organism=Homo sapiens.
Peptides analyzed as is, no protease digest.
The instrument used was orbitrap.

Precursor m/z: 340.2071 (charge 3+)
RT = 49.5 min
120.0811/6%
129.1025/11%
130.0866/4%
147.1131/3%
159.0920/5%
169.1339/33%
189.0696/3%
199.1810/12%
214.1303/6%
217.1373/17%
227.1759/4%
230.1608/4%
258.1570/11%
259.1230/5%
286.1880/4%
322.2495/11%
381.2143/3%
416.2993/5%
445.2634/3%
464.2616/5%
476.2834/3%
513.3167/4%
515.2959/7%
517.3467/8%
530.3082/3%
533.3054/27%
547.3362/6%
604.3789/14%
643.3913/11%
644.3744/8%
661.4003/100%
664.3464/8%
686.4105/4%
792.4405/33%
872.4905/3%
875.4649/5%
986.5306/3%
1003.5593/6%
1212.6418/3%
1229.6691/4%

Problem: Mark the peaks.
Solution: y(1) at 147.1131; y(3) at 416.2993; y(4) at 517.3467; y(5) at 604.3789; y(6) at 661.4003; y(7) at 792.4405; b(2) at 227.1759; y(1)-H2O at 129.1025; y(1)-NH3 at 130.0866; y(2)-NH3 at 286.1880; y(6)-H2O at 643.3913; y(6)-NH3 at 644.3744; a(2) at 199.1810; int MG at 189.0696

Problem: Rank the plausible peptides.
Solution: ILMGSTLRK [high]